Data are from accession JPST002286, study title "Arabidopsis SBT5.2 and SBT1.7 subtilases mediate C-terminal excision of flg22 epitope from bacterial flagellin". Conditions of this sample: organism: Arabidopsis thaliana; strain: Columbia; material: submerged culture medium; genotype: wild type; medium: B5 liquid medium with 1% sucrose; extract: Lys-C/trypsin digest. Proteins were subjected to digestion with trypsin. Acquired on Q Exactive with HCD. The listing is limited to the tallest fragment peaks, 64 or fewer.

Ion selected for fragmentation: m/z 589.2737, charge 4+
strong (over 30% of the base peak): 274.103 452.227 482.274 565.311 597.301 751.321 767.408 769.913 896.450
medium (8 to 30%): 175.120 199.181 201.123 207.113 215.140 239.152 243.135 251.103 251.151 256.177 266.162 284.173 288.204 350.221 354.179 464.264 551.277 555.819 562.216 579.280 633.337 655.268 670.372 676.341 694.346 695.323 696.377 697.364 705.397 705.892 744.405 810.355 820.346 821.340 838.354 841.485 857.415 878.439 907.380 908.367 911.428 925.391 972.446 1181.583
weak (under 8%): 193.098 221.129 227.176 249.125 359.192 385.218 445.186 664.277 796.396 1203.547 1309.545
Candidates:
  VRYC[Carbamidomethyl]DGSSFTGDIEAVDPTHK (confident)
Mods: carbamidomethylation on C4 | Chemical formula: C100H152N28O36S | Calculated mass: 2353.0645 Da | Precursor error: +0.5 ppm | Backbone bonds with an ion: 11 of 20 | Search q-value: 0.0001 | From protein: Pectin acetylesterase 11 (PAE11, Q9FH82) | Location: 118-138 | Measured neutral mass: 2353.066 Da | Stretches of unproven order: V1-R2, Y3-G6, F9-T10, G11-I13, A15-V16, H20-K21
Fragment annotation:
284.173 → y2
385.218 → y3
482.274 → y4
597.301 → y5
767.408 → y7
896.450 → y8
1181.583 → y11
256.177 → b2
751.321 → b6
838.354 → b7
925.391 → b8
266.162 → y2-H2O
464.264 → y4-H2O
878.439 → y8-H2O
239.152 → b2-NH3
820.346 → b7-H2O
907.380 → b8-H2O
908.367 → b8-NH3
664.277 → b12-H2O 2+
810.355 → a7
215.140 → int IE-CO
221.129 → int FT-CO
243.135 → int IE
249.125 → int FT
274.103 → int TGD
Apparently also in the isolation window: IHVPEGYDYELYNR, 3+, precursor 589.95. Ions: y1 175.120, b2 251.151, b3 350.221, y3 452.227, y4 565.311, b6 633.337, y6 857.415, b8 911.428, y7 972.446